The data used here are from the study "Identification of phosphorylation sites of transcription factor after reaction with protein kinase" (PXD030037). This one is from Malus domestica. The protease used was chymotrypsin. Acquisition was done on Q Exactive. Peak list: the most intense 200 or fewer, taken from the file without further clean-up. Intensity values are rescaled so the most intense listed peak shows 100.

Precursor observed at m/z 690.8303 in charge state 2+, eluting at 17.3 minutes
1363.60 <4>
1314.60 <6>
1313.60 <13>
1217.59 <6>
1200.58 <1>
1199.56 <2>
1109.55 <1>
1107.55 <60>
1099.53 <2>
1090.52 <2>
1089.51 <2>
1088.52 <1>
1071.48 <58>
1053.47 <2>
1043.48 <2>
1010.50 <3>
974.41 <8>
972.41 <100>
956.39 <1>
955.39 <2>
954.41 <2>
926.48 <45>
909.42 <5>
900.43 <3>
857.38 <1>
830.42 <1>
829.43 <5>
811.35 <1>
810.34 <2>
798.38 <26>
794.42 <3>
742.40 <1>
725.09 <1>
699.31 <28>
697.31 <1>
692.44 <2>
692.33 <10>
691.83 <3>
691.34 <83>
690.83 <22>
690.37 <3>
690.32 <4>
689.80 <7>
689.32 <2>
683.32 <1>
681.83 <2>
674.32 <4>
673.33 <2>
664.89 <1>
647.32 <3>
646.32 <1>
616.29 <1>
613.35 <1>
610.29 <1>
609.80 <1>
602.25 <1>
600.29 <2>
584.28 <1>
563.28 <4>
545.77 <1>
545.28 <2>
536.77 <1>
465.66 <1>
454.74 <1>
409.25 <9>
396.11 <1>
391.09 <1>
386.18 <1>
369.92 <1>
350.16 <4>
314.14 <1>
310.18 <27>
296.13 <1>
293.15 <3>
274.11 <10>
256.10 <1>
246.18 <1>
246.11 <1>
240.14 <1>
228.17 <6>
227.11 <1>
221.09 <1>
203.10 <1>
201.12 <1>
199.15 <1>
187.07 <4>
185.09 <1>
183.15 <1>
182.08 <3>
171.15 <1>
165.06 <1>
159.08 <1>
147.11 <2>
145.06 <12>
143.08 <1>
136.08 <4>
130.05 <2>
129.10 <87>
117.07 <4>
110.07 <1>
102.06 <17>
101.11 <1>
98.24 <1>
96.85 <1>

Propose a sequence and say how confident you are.
SGEPSERNDVKY
Confidence: almost certain, 99%

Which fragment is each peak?
y1 at 182.08, y2 at 310.18, y3 at 409.25, y6 at 794.42, y8 at 1010.50, y9 at 1107.55, b2 at 145.06, b3 at 274.11, b8 at 857.38, b9 at 972.41, b10 at 1071.48, b11++ at 600.29, y2-NH3 at 293.15, y9-NH3 at 1090.52, y9-H2O++ at 545.28, y9-NH3++ at 545.77, y10-H2O++ at 609.80, y10-NH3++ at 610.29, b3-H2O at 256.10, b9-H2O at 954.41, b9-NH3 at 955.39, b10-H2O at 1053.47, a2 at 117.07, a3 at 246.11, a10 at 1043.48, p-H2O++ at 681.83, p++ at 690.83, GE-CO internal at 159.08, PS internal at 185.09, GE internal at 187.07, EP internal at 227.11, VK internal at 228.17, EPS-H2O internal at 296.13, EPS internal at 314.14, RND internal at 386.18, PSERND internal at 699.31, immonium K at 101.11, immonium E at 102.06, immonium Y at 136.08, b9-NH3 isotope at 956.39

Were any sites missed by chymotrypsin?
No missed sites.

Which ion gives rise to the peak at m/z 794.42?
The ion y6 gives the peak at m/z 794.42; it corresponds to the last 6 residues (RNDVKY), charge 1+.